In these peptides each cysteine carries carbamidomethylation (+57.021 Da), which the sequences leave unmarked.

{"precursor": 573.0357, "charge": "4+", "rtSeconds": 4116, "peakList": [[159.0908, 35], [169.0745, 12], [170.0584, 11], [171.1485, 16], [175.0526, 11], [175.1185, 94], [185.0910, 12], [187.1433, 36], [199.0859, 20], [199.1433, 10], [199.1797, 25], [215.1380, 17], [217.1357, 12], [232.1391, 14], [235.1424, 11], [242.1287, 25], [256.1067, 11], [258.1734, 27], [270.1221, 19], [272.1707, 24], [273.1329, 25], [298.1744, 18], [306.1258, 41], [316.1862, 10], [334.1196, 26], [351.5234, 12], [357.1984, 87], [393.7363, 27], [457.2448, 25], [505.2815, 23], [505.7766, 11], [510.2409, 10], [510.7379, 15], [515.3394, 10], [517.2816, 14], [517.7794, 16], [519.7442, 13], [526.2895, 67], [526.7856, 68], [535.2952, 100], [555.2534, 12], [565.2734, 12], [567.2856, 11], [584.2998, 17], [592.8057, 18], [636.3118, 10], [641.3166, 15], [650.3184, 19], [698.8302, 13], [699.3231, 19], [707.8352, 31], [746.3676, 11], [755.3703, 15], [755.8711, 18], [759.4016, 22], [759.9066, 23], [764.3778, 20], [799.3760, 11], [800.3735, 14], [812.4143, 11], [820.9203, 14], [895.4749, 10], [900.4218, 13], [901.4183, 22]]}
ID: M(ox)WTTLLLDDDPADRDAIRR (prob. 0.98)
Chemical formula: C97H157N29O33S
Intensity explained: 63%
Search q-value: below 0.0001
Protein: Response regulatory domain-containing protein (NITMOv2_1168, A0A0K2G9R1)
Protein positions: 1-19
Protein's organism: Nitrospira moscoviensis
Neutral mass: 2288.114 Da
Order not shown by the fragments: M1-W2, T3-L5, P11-D13, R14-D15, A16-R18
Peaks accounted for: 175.1185 is y1; 515.3394 is y4; 258.1734 is y4^2; 393.7363 is y6^2; 535.2952 is y9^2; 357.1984 is y9^3; 592.8057 is y10^2; 650.3184 is y11^2; 707.8352 is y12^2; 764.3778 is y13^2; 820.9203 is y14^2; 334.1196 is b2; 526.2895 is y9-H2O^2; 526.7856 is y9-NH3^2; 584.2998 is y10-NH3^2; 641.3166 is y11-H2O^2; 698.8302 is y12-H2O^2; 699.3231 is y12-NH3^2; 755.3703 is y13-H2O^2; 755.8711 is y13-NH3^2; 812.4143 is y14-NH3^2; 270.1221 is b2-CH4SO; 306.1258 is a2; 187.1433 is internal TL-CO; 215.1380 is internal TL; 298.1744 is internal TTL-H2O; 316.1862 is internal TTL; 555.2534 is internal PADRD; 159.0908 is Imm-W
Apparently also in the isolation window: NWYVIHTYAGFEGR (3+), giving 232.1391 is y2; 565.2734 is y5; 636.3118 is y6; 799.3760 is y7; 900.4218 is y8

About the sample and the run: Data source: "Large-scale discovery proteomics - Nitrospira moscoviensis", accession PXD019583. Species: Nitrospira moscoviensis. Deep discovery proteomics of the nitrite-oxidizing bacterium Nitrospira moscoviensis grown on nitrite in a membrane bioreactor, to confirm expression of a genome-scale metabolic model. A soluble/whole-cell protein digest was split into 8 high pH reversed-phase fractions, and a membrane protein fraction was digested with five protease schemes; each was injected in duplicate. Sample details: run type: fraction series; strain: M-1; genome: NZ_CP011801.1; material: cells; medium: NOB mineral salts medium with nitrite; setting: membrane bioreactor, steady state; extract: soluble protein fraction, high pH reversed-phase fractionated; fraction: high pH fraction 6. Digestion: trypsin. The measurements were made on Q Exactive.